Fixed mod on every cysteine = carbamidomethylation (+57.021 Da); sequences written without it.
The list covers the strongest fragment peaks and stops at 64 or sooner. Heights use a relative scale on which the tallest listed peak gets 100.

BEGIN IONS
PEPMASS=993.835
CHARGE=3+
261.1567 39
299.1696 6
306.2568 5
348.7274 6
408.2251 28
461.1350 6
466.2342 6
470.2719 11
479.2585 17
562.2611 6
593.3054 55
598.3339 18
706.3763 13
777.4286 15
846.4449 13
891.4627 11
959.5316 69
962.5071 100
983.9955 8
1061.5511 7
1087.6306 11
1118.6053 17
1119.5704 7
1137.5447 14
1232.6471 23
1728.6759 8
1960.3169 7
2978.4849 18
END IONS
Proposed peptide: VDRVQFTLKGDANSTDNGVANAINAFNK
Match probability: 99%
Modified residues: none
Calculated mass: 2978.4846 Da
Share of listed intensity explained: 84%
Bond coverage: 15 of 27
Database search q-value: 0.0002
From protein: Uncharacterized protein (NVIE_001500, A0A060HFG1)
Location: 68-95
Observed mass: 2978.483 Da
Order taken from the database: V1-V4, F6-T7, G10-D16, G18-V19, N27-K28
Interpreted peaks: 261.1567 = y2, 408.2251 = y3, 479.2585 = y4, 593.3054 = y5, 706.3763 = y6, 777.4286 = y7, 891.4627 = y8, 962.5071 = y9, 1118.6053 = y11, 1232.6471 = y12, 470.2719 = b4, 598.3339 = b5, 846.4449 = b7, 959.5316 = b8, 1087.6306 = b9, 1137.5447 = b22^2, 299.1696 = internal-NAI

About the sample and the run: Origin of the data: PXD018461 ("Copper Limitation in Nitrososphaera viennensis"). Sample organism: Nitrososphaera viennensis EN76. Recorded for this sample: strain: EN76; material: cells; treatment: copper limitation (TETA chelator); time: 13 days; extract: TRIzol protein extract. Digestion was done with trypsin. Acquisition instrument: Q Exactive Plus. Note that fragments of known charge are reported as if singly charged.